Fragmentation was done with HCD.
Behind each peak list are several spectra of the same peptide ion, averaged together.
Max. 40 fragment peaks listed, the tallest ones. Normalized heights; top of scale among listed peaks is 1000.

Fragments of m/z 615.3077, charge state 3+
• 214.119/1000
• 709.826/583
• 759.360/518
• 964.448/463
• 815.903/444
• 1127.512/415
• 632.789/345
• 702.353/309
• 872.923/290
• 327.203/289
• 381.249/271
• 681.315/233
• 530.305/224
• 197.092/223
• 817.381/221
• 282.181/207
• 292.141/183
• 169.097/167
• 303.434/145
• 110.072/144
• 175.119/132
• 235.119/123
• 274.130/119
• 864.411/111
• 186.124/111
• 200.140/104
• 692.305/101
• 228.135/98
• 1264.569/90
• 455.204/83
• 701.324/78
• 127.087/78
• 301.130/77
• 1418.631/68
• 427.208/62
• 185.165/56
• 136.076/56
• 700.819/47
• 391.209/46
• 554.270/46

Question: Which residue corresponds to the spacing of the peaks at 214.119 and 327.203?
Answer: Peak-to-peak difference 113.084; matches leucine or isoleucine (L/I), residue mass 113.084.

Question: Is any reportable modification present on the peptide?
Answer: No, nothing to report.

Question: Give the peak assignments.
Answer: [(175.119, "y1 +R"), (530.305, "y4 +NQL"), (702.353, "y6 +GD"), (817.381, "y7 +D"), (964.448, "y8 +F"), (1127.512, "y9 +Y"), (1264.569, "y10 +H"), (632.789, "y10 2+"), (681.315, "y11 2+ +P"), (709.826, "y12 2+ +G"), (759.360, "y13 2+ +V"), (815.903, "y14 2+ +L"), (872.923, "y15 2+ +N"), (214.119, "b2 +VN"), (327.203, "b3 +L"), (700.819, "y12-H2O 2+"), (864.411, "y15-NH3 2+"), (197.092, "b2-NH3"), (186.124, "a2"), (200.140, "int NL-CO"), (228.135, "int NL"), (235.119, "int PH"), (292.141, "int GPH"), (301.130, "int HY"), (391.209, "int VGPH"), (455.204, "int GPHY"), (110.072, "immonium H"), (136.076, "immonium Y"), (701.324, "y12-H2O 2+ iso1")]

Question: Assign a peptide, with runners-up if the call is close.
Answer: VNLVGPHYFDGDNQLR (99%)